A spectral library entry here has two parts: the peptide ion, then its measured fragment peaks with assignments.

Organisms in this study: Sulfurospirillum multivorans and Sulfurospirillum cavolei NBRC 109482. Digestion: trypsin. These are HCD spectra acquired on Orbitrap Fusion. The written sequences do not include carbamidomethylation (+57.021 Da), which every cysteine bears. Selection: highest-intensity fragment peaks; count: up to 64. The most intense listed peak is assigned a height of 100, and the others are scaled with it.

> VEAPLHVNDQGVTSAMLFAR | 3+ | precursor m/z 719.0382
{110.071, 7} [imm H]
{120.081, 5} [imm F]
{129.102, 12}
{136.076, 9}
{147.113, 4}
{157.134, 22}
{171.076, 4}
{173.452, 4}
{175.119, 12} [y1]
{185.129, 24}
{201.123, 38} [a2]
{229.118, 46} [b2]
{242.114, 4}
{246.156, 5} [y2]
{249.160, 6}
{274.122, 7}
{295.111, 6}
{298.212, 7}
{300.155, 11} [b3]
{348.203, 4} [int. PLH]
{393.225, 15} [y3]
{402.246, 5}
{408.195, 6}
{409.198, 7}
{506.309, 21} [y4]
{518.309, 5}
{580.789, 8} [b11^2+]
{586.368, 9}
{616.326, 4}
{637.350, 31} [y5]
{647.352, 6} [b6]
{649.863, 6}
{676.342, 5} [int. PLHVND]
{708.387, 30} [y6]
{742.458, 10}
{746.421, 6} [b7]
{747.380, 5}
{771.406, 6}
{795.420, 48} [y7]
{799.917, 58}
{804.401, 4}
{823.411, 10} [y15^2+]
{849.451, 43}
{861.423, 8}
{875.438, 5}
{896.467, 100} [y8]
{920.960, 4}
{928.480, 10} [y17^2+]
{929.467, 54}
{932.457, 8}
{955.488, 5}
{960.491, 4}
{963.998, 15} [y18^2+]
{975.491, 7} [b9]
{986.008, 33}
{995.535, 7} [y9]
{1029.529, 4}
{1052.557, 18} [y10]
{1103.549, 6} [b10]
{1160.570, 25} [b11]
{1160.644, 6}
{1180.617, 5} [y11]
{1259.639, 7} [b12]
{1409.687, 7} [y13]
Certainty: 99%

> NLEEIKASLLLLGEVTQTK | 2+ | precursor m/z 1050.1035
{110.071, 29}
{120.081, 99}
{129.102, 92} [y1-18]
{130.086, 33} [y1-17]
{136.076, 84}
{147.113, 75} [y1]
{171.113, 27}
{173.450, 71}
{173.455, 95}
{175.119, 24}
{183.113, 23}
{183.149, 24}
{197.128, 26}
{199.180, 20}
{200.139, 32} [a2]
{201.123, 24}
{211.144, 30}
{215.139, 21}
{226.118, 20}
{227.175, 24}
{228.134, 84} [b2]
{229.118, 25}
{242.150, 40}
{248.160, 35} [y2]
{258.108, 20}
{259.092, 23}
{260.197, 26}
{288.134, 30}
{306.145, 21}
{310.176, 23}
{316.114, 20}
{357.177, 51} [b3]
{377.182, 24}
{465.209, 35}
{470.334, 72}
{477.267, 43} [y4]
{486.220, 97} [b4]
{536.247, 22}
{541.372, 21}
{599.305, 24} [b5]
{630.420, 20}
{722.311, 24}
{751.456, 25}
{762.399, 58} [y7]
{799.440, 27}
{875.484, 31} [y8]
{876.488, 32} [y8 isotope]
{935.477, 31}
{988.571, 34} [y9]
{1041.593, 30} [parent-17^2+]
{1042.092, 55} [parent-17^2+ isotope]
{1102.658, 32}
{1147.641, 21}
{1212.757, 100}
{1215.612, 22}
{1225.730, 21}
{1301.770, 27} [y12]
{1302.773, 48}
{1319.691, 20}
{1359.714, 24}
{1372.807, 31} [y13]
{1373.808, 58}
{1448.754, 24}
{1501.904, 51}
Certainty: 99%

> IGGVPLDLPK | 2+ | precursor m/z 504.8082
{110.071, 1}
{120.081, 1}
{129.102, 18} [y1-18]
{130.086, 1} [y1-17]
{136.076, 2}
{143.118, 6} [a2]
{147.113, 4} [y1]
{171.113, 18} [b2]
{173.129, 1}
{173.452, 2}
{175.119, 1}
{183.149, 3} [int. PL-28]
{186.124, 10}
{187.144, 1}
{211.144, 3} [int. PL]
{214.119, 4} [int. GGV]
{225.160, 1}
{226.155, 4} [y2-18]
{228.134, 48} [b3]
{244.166, 24} [y2]
{299.208, 47} [a4]
{326.171, 30} [int. PLD]
{327.203, 7} [b4]
{341.218, 2}
{341.710, 10} [y6^2+]
{343.197, 1}
{357.250, 11} [y3]
{411.260, 12}
{439.255, 20} [int. PLDL]
{472.277, 6} [y4]
{496.277, 1}
{521.272, 2}
{536.309, 2} [int. PLDLP]
{539.283, 2}
{553.299, 1}
{567.351, 1} [y5-18]
{585.361, 3} [y5]
{595.346, 3}
{624.372, 4} [a7]
{634.357, 1} [b7-18]
{652.368, 8} [b7]
{664.404, 3} [y6-18]
{682.414, 100} [y6]
{781.483, 2} [y7]
{838.505, 14} [y8]
{895.526, 45} [y9]
Certainty: 99%